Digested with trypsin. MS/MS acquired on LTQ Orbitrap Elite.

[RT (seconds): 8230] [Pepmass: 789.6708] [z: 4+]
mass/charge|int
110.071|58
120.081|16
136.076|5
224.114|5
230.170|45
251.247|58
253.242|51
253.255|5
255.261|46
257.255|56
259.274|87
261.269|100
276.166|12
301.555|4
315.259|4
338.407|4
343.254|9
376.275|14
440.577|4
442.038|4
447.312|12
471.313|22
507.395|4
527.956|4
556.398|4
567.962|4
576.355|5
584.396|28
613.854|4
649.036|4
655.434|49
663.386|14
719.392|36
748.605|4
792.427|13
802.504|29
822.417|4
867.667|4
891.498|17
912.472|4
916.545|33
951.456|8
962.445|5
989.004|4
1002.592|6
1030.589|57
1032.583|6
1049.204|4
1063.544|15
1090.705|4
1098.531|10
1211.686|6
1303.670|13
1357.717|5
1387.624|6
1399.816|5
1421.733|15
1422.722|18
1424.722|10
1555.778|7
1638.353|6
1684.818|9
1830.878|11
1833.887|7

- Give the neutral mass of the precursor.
  The neutral mass is 3154.654 Da, from (m/z − 1.00728) × 4.

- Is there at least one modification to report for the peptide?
  Modified: yes (a TMT 6/10/11-plex tag on the N-terminus, a TMT 6/10/11-plex tag on K13 and a TMT 6/10/11-plex tag on K21).

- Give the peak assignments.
  110.071 immonium H
1030.589 b7
655.434 b4
230.170 whole tag
916.545 b6
802.504 b5
584.396 b3
471.313 b2
891.498 y6
120.081 immonium F
1063.544 y8
376.275 y1
663.386 y4
792.427 y5
447.312 y2
343.254 b1
1002.592 a7
136.076 immonium Y
576.355 y3
912.472 y12-H2O++
315.259 a1
556.398 a3

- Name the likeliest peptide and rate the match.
  (tmt)-LQLAFNNHFEYEK(tmt)GDVESEAK(tmt)
Confidence in the match: firm, 99%

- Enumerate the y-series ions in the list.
  y1, y2, y3, y4, y5, y6 and y8.

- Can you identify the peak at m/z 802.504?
  The annotation at m/z 802.504 is b5, which stands for the first 5 residues (LQLAF), charge 1+.

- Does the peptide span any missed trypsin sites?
  After K13; 1 in total.